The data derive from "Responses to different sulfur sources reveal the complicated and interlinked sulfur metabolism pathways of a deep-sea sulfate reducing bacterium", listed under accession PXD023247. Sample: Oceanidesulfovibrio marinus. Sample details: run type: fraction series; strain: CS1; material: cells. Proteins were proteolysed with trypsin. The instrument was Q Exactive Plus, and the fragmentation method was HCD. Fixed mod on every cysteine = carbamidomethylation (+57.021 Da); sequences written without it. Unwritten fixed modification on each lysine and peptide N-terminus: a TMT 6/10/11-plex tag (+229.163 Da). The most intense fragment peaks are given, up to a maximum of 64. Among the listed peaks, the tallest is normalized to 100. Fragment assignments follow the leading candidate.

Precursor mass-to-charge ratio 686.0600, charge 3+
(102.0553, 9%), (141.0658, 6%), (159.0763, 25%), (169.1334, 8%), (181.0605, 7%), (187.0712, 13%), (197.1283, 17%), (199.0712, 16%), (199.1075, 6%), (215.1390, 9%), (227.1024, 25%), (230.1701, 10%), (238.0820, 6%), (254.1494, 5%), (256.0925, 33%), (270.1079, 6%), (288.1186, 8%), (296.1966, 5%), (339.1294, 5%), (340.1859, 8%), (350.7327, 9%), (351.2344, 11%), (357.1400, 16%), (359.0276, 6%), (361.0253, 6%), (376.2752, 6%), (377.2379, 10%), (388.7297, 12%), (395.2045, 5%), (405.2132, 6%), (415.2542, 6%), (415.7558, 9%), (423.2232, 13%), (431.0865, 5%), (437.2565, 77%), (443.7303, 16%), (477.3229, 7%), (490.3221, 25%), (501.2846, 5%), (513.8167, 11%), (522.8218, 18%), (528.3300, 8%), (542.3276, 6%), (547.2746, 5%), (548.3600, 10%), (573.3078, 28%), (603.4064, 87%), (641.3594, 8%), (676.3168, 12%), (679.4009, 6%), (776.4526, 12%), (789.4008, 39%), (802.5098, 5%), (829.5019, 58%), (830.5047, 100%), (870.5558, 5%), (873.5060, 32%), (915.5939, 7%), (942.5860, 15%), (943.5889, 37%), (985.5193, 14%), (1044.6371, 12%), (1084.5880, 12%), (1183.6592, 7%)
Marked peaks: 376.2752 y1+ +K; 477.3229 y2+ +T; 548.3600 y3+ +A; 679.4009 y4+ +M; 776.4526 y5+ +P; 388.7297 y5++; 873.5060 y6+ +P; 437.2565 y6++; 547.2746 b3+ +AMD; 676.3168 b4+ +E; 789.4008 b5+ +L; 985.5193 b7+ +PV; 1084.5880 b8+ +V; 1183.6592 b9+ +V; 296.1966 PVV internal; 340.1859 ELP internal; 102.0553 E immonium; 230.1701 cleaved tag
Likeliest peptide: AMDELPVVVPPMATK (confidence 99%)
Modifications: only the fixed ones
Precursor mass error: +3.3 ppm
Intensity explained: 28%
Stretches of unproven order: A1-D3, P6-V7